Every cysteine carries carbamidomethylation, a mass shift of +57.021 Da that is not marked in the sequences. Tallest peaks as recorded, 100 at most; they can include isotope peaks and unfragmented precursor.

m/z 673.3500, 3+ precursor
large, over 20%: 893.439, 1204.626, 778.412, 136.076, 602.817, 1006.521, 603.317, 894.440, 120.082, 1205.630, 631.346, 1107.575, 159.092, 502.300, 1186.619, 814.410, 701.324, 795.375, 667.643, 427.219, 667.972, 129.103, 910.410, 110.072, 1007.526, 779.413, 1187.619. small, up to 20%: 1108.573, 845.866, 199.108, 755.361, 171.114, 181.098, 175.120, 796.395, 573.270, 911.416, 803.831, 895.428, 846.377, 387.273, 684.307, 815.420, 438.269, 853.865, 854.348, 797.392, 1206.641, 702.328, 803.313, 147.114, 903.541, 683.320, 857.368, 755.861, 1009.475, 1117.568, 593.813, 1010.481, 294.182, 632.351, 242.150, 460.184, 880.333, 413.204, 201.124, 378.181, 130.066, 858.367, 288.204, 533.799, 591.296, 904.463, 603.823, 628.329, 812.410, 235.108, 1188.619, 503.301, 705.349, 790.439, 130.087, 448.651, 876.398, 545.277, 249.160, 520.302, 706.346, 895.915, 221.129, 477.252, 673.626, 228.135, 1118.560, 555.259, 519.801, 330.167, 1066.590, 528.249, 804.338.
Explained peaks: 893.439: y7, 1204.626: y10, 778.412: y6, 602.817: y10++, 1006.521: y8, 603.317: y10++ 13C, 894.440: y7 13C, 120.082: immonium F, 1205.630: y10 13C, 631.346: y5, 1107.575: y9, 159.092: immonium W, 502.300: y4, 1186.619: y10-H2O, 814.410: b7, 701.324: b6, 427.219: int(PTLD), 1007.526: y8 13C, 779.413: y6 13C, 1187.619: y10-H2O 13C, 1108.573: y9 13C, 199.108: int(PT), 171.114: int(PT-CO), 181.098: int(PT-H2O), 175.120: y1, 796.395: b7-H2O, 573.270: b5, 387.273: y3, 684.307: b6-NH3, 815.420: b7 13C, 797.392: b7-H2O 13C, 1206.641: y10 13C2, 702.328: b6 13C, 683.320: b6-H2O, 593.813: y10-H2O++, 632.351: y5 13C, 242.150: int(LQ), 460.184: b4, 288.204: y2, 603.823: y10++ 13C2, 1188.619: y10-H2O 13C2, 503.301: y4 13C, 545.277: a5, 555.259: b5-H2O, 330.167: int(SEL)
Sequences that fit: {"WGSELQLPTLDFEDVLR": "99%"}
Formula: C92H140N22O29 | Error: +6.2 ppm | Explained intensity: 60% | From protein: Gamma-butyrobetaine dioxygenase (BBOX1, O75936) | Precursor neutral mass: 2017.028 Da | Order not fixed by the main ion series: W1-E4

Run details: Sample from Homo sapiens. The experiment used HCD for fragmentation.